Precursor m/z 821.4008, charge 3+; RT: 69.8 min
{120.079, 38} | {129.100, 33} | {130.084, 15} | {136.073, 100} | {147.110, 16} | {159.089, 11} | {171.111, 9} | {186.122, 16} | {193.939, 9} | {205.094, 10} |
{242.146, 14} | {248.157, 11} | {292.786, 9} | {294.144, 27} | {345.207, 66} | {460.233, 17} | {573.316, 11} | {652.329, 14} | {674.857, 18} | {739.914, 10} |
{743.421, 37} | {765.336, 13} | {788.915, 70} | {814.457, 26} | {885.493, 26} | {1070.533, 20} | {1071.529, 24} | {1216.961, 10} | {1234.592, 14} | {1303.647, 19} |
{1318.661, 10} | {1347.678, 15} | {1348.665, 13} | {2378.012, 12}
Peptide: FGYNAATGKYEDLM[Oxidation]AAGIIDPTK
Estimated probability: 90%
Close rivals: -
PTMs: oxidation on M14
Theoretical neutral mass: 2461.1835 Da
Precursor error: -1.2 ppm
Matched intensity: 58%
Backbone bonds with an ion: 9 of 22
Observed mass: 2461.181 Da
Residues whose order the peaks leave open: F1-G2, Y3-M14, G17-I18
Matched peaks:
120.079 → Imm-F
129.100 → y1-H2O
130.084 → y1-NH3
136.073 → Imm-Y
147.110 → y1
171.111 → int GI
186.122 → int GK
205.094 → b2
242.146 → int AGI
248.157 → y2
345.207 → y3
460.233 → y4
573.316 → y5
743.421 → y7
814.457 → y8
885.493 → y9

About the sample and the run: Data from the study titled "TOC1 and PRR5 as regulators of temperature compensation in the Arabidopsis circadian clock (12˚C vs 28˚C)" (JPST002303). Species sampled: Arabidopsis thaliana. Proteolysis was carried out with trypsin. How were the spectra acquired? On Orbitrap Exploris 480, using HCD.